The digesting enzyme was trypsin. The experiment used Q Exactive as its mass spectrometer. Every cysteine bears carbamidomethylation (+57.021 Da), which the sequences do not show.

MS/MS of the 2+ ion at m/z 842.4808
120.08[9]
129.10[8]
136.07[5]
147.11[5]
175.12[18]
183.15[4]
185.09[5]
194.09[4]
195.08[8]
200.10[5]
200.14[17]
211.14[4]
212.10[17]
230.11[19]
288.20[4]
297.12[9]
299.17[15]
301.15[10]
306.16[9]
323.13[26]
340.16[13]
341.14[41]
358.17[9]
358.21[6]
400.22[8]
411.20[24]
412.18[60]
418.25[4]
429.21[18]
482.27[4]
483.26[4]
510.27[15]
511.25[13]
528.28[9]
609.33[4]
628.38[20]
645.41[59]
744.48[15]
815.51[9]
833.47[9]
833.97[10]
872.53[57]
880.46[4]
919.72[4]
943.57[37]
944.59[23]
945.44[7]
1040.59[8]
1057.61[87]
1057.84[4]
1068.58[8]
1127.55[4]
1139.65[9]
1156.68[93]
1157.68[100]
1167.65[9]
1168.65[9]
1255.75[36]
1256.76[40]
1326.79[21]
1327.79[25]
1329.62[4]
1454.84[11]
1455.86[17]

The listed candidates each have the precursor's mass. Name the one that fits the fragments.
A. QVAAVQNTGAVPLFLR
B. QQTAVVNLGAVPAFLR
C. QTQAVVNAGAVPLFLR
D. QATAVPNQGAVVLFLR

(C)

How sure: 99%
Fragment annotation: 120.08 is immonium F, 175.12 is y1+, 183.15 is internal PL-CO, 200.10 is internal QA, 211.14 is internal PL, 212.10 is b2-H2O+, 230.11 is b2+, 288.20 is y2+, 299.17 is internal QAV, 301.15 is internal TQA, 340.16 is b3-H2O+, 341.14 is b3-NH3+, 358.17 is b3+, 400.22 is internal TQAV, 411.20 is b4-H2O+, 412.18 is b4-NH3+, 418.25 is y3-NH3+, 429.21 is b4+, 510.27 is b5-H2O+, 511.25 is b5-NH3+, 528.28 is b5+, 609.33 is b6-H2O+, 628.38 is y12++, 645.41 is y5+, 744.48 is y6+, 815.51 is y7+, 833.47 is parent-H2O++, 833.97 is parent-NH3++, 872.53 is y8+, 943.57 is y9+, 1040.59 is y10-NH3+, 1057.61 is y10+, 1139.65 is y11-NH3+, 1156.68 is y11+, 1157.68 is y11+ 13C, 1255.75 is y12+, 1256.76 is y12+ 13C, 1326.79 is y13+, 1327.79 is y13+ 13C, 1454.84 is y14+, 1455.86 is y14+ 13C